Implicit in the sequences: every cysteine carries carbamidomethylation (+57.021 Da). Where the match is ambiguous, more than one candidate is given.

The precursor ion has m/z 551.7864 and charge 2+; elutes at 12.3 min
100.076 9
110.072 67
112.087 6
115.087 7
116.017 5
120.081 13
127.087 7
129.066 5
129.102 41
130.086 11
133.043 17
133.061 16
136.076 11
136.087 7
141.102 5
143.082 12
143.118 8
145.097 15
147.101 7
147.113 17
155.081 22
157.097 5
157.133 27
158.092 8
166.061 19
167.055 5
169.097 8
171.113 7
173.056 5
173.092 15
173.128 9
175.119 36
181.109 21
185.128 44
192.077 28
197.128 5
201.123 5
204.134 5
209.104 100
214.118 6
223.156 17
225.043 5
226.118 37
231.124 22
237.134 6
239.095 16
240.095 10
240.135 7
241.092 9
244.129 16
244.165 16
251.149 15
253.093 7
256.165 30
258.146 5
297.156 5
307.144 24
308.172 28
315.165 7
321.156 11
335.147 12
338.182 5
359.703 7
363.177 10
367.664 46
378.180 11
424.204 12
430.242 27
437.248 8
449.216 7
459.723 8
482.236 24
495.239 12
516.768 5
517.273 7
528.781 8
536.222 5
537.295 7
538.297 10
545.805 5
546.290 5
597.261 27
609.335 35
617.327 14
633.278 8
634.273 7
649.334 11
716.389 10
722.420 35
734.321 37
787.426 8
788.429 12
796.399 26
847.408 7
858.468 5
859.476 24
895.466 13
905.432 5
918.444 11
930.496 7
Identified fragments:
175.119 → y1
338.182 → y2
482.236 → y4
597.261 → y5
734.321 → y6
367.664 → y6(2+)
847.408 → y7
424.204 → y7(2+)
918.444 → y8
459.723 → y8(2+)
495.239 → y9(2+)
185.128 → b2
256.165 → b3
158.092 → y1-17
321.156 → y2-17
378.180 → y3-17
157.133 → a2
110.072 → imm(H)
112.087 → imm(R-17)
136.076 → imm(Y)
Hits: {"LAAIHDSGYR": 0.99}
Chemical formula: C48H75N15O15 | Monoisotopic mass: 1101.5567 Da | Cleavages seen: 8 of 9 | Protein match: Phosphodiesterase (CHLRE_02g143350v5, A0A2K3E413) | Protein positions: 277-286 | Organism: Chlamydomonas reinhardtii | Order not fixed by the main ion series: S7-G8
Another precursor seems to contribute: DKHLASLYR (2+), giving b2 244.129, y4 538.297, y5 609.335, y6 722.420, y7 859.476

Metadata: The sample under study is from Chlamydomonas reinhardtii. Conditions of this sample: strain: 21gr (CC-1690, mt+); genotype: wild type; material: cilia. The peptides result from digestion with trypsin. Spectra from Q Exactive HF, fragmentation method HCD.